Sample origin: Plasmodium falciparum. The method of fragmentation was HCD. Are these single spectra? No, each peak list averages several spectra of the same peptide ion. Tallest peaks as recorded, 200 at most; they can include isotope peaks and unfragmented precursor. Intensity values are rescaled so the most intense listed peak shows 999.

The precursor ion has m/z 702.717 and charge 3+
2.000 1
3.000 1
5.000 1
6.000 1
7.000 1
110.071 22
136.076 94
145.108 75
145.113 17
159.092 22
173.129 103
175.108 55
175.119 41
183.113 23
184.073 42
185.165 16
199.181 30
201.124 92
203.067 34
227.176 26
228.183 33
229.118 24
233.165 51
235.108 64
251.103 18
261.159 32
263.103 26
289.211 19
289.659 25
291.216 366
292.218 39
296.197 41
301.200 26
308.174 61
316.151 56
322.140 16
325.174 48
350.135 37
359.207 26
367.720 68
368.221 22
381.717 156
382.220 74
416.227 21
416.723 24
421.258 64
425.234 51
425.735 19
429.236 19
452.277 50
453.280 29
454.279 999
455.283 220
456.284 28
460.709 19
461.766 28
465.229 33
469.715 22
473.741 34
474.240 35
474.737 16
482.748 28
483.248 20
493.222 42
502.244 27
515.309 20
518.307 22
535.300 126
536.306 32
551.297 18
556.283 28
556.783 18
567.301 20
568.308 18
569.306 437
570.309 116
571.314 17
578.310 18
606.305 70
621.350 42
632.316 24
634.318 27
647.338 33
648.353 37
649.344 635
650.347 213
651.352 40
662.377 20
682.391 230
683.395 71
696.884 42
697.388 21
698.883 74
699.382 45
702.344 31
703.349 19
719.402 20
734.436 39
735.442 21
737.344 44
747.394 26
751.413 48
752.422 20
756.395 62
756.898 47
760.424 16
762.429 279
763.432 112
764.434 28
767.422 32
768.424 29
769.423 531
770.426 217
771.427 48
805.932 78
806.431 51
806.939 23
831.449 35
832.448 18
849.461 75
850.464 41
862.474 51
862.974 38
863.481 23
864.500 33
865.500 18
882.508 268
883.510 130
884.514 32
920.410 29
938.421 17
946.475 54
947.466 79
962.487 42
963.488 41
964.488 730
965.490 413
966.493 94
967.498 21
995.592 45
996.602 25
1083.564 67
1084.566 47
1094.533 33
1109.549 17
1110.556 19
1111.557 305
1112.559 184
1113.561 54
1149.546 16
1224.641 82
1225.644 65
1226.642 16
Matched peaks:
- y_1 +K[+144.1021], 291.216
- y_2 +Y, 454.279
- y_3 +D, 569.306
- y_4 +L, 682.391
- y_5 +S, 769.423
- y_6 +L, 882.508
- y_7 +L, 995.592
- b_1 +[+144.1021]-Y, 308.174
- b_2 +L, 421.258
- b_3 +N, 535.300
- b_4 +N, 649.344
- b_5 +I, 762.429
- b_6 +S, 849.461
- b_7 +D, 964.488
- b_8 +F, 1111.557
- b_9 +L, 1224.641
- y_3-H2O, 551.297
- y_5-H2O, 751.413
- y_6-H2O, 864.500
- b_4-NH3, 632.316
- b_6-H2O, 831.449
- b_7-H2O, 946.475
- b_7-NH3, 947.466
- b_8-NH3, 1094.533
- a_4, 621.350
- a_5, 734.436
- a_8, 1083.564
- internal-IS-CO, 173.129
- internal-IS-H2O, 183.113
- internal-LL-CO, 199.181
- internal-IS, 201.124
- internal-SD, 203.067
- internal-LL, 227.176
- internal-LD, 229.118
- internal-FL-CO, 233.165
- internal-DF-CO, 235.108
- internal-FL, 261.159
- internal-DF, 263.103
- internal-ISD, 316.151
- internal-SDF, 350.135
- internal-LSLD, 429.236
- Y immonium, 136.076
- tag ion, 145.108
- y_1+i, 292.218
- y_2+i, 455.283
- y_2+2i, 456.284
- b_3+i, 536.306
- y_3+i, 570.309
- y_3+2i, 571.314
- b_4+i, 650.347
- b_4+2i, 651.352
- y_4+i, 683.395
- a_5+i, 735.442
- y_5-H2O+i, 752.422
- b_5+i, 763.432
- b_5+2i, 764.434
- y_5+i, 770.426
- y_5+2i, 771.427
- b_6-H2O+i, 832.448
- b_6+i, 850.464
- y_6-H2O+i, 865.500
- y_6+i, 883.510
- y_6+2i, 884.514
- b_7+i, 965.490
- b_7+2i, 966.493
- b_7+3i, 967.498
- y_7+i, 996.602
- a_8+i, 1084.566
- b_8+i, 1112.559
- b_8+2i, 1113.561
- b_9+i, 1225.644
- b_9+2i, 1226.642
Candidate peptides:
1) [+144.1021]-YLNNISDFLLSLDYK[+144.1021] (prob. 0.99)
Molecular formula: C93[13C]6H152N20[15N]2O28; Calculated monoisotopic mass: 2105.1288 Da; Bonds covered: 14 of 14; Residues the ladder does not order: none